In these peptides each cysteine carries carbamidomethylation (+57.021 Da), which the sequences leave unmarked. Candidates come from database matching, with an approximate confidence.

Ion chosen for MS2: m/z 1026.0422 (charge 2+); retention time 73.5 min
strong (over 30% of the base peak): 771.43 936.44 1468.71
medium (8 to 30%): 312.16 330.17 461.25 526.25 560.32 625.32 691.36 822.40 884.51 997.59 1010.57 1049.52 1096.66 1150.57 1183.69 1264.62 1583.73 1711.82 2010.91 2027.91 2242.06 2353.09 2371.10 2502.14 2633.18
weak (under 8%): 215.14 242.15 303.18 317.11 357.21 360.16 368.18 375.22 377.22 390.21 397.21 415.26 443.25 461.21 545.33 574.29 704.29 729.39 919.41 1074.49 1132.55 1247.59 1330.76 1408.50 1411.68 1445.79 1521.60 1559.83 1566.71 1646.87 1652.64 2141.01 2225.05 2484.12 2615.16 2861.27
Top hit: ALGYSNDFSVLIPEGIEVK 0.99
Modifications: none | Chemical formula: C94H147N21O30 | Precursor mass error: +3.7 ppm | Matched intensity: 31% | Backbone bonds with an ion: 12 of 18 | Protein: Large ribosomal subunit protein uL6 (rplF, A0A0B7H039) | Protein positions: 106-124 | Observed mass: 2050.070 Da | Specificity: one end was not made by the enzyme
Fragment ions: 242.15 b3; 317.11 SND internal; 357.21 y3-H2O; 375.22 y3; 397.21 IPEG internal; 526.25 PEGIE internal; 545.33 y5; 625.32 PEGIEV internal; 704.29 b7-NH3; 771.43 y7; 884.51 y8; 997.59 y9; 1096.66 y10; 1183.69 y11; 1330.76 y12; 1445.79 y13; 1559.83 y14; 1646.87 y15

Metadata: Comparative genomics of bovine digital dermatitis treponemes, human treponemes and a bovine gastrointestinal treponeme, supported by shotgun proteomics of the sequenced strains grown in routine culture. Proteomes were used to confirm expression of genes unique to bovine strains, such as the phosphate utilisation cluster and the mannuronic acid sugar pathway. The protein sample was treated with trypsin for digestion. Spectra were acquired on Q Exactive.